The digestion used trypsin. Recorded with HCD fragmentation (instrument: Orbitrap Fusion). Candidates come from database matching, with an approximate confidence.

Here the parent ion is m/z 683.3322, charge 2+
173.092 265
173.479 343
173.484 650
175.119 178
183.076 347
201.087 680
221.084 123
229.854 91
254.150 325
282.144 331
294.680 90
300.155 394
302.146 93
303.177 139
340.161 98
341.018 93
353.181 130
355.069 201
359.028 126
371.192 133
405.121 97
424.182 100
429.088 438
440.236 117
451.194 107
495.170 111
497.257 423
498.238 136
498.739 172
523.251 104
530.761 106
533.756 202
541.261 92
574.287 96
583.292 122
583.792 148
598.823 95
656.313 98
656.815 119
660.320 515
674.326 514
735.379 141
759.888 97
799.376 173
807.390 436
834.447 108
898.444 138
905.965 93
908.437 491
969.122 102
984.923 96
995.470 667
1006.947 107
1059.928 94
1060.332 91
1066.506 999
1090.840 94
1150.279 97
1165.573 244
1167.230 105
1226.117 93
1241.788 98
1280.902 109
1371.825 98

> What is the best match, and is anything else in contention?
EAVASTFYGHAGR (0.99)

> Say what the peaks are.
1066.51 y10, 201.09 b2, 995.47 y9, 660.32 y6, 674.33 p-H2O(2+), 908.44 y8, 807.39 y7, 497.26 y5, 300.16 b3, 183.08 b2-H2O, 282.14 b3-H2O, 173.09 a2, 1165.57 y11, 533.76 y10(2+), 175.12 y1, 583.79 y11(2+)+i, 303.18 y3, 498.24 y9(2+), 371.19 b4, 353.18 b4-H2O, 583.29 y11(2+), 440.24 y4, 574.29 y11-H2O(2+), 541.26 b6-H2O

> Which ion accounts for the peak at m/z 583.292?
m/z 583.292: y11(2+), the last 11 residues (VASTFYGHAGR), charge 2+.

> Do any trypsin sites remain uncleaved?
None were missed.

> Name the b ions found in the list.
b2, b3 and b4.

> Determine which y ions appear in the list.
y1, y3, y4, y5, y6, y7, y8, y9, y10 and y11.